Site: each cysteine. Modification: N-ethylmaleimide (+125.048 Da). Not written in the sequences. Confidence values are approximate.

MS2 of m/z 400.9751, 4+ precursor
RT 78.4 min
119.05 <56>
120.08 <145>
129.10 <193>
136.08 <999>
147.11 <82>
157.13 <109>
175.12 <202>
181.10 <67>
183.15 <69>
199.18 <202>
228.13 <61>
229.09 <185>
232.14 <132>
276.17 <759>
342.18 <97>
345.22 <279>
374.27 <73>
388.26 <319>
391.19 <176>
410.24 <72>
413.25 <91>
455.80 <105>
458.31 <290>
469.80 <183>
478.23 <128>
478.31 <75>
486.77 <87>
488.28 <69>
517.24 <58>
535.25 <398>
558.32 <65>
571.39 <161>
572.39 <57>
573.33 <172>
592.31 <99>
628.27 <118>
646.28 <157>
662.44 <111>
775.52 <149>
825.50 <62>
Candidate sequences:
1) IKHLVALYQGSDTR: 0.99
Mods: none; Chemical formula: C71H117N21O21; Precursor error: -1.2 ppm; Explained intensity: 53%; Bonds covered: 8 of 13; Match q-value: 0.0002; Precursor neutral mass: 1599.871 Da
Peaks accounted for:
imm. Y	136.08
y1	175.12
y2	276.17
b7^2	388.26
y3	391.19
b8^2	469.80
y4	478.23
y5-18	517.24
y5	535.25
y6-17	646.28
b6	662.44
b7	775.52

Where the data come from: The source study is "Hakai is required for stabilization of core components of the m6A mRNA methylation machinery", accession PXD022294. Origin (species): Drosophila melanogaster. Sample conditions: strain: S2R+; material: cells; genotype: control knockdown (lacZ dsRNA). Cleaved with trypsin. Which instrument and fragmentation? Q Exactive Plus and HCD.